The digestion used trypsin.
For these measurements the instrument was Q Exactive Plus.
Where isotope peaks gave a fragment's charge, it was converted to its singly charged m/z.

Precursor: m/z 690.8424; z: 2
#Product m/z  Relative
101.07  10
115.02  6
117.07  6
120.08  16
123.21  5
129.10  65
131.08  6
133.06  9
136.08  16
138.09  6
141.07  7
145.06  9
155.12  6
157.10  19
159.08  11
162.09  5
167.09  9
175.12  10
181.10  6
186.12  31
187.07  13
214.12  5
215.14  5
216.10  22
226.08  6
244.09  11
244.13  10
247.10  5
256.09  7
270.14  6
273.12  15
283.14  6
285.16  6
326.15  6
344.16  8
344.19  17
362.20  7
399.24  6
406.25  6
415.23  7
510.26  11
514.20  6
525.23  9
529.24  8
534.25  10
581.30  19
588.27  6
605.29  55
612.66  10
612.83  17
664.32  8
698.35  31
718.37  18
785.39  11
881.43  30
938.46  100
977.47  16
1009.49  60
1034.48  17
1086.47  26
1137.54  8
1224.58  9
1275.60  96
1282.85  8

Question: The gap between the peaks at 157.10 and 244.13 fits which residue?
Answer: The gap comes to 87.03. The residue that fits is serine (S), residue mass 87.03.

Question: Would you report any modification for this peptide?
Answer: Yes. Reportable: carbamidomethylation on D11.

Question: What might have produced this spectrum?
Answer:
1) GVSGAAGYIAD[+57.0215]NTK	0.90

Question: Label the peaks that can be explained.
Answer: 117.07: internal SG-CO, 129.10: a2, 136.08: Y immonium, 145.06: internal SG, 157.10: b2, 216.10: internal NT, 244.09: internal AD[+57.0215], 244.13: b3, 283.14: b4-H2O, 344.19: y3-H2O, 362.20: y3, 534.25: y4, 588.27: y5-NH3, 605.29: y5, 718.37: y6, 881.43: y7, 938.46: y8, 1009.49: y9, 1224.58: y12

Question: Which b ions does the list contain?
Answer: b2 and b3.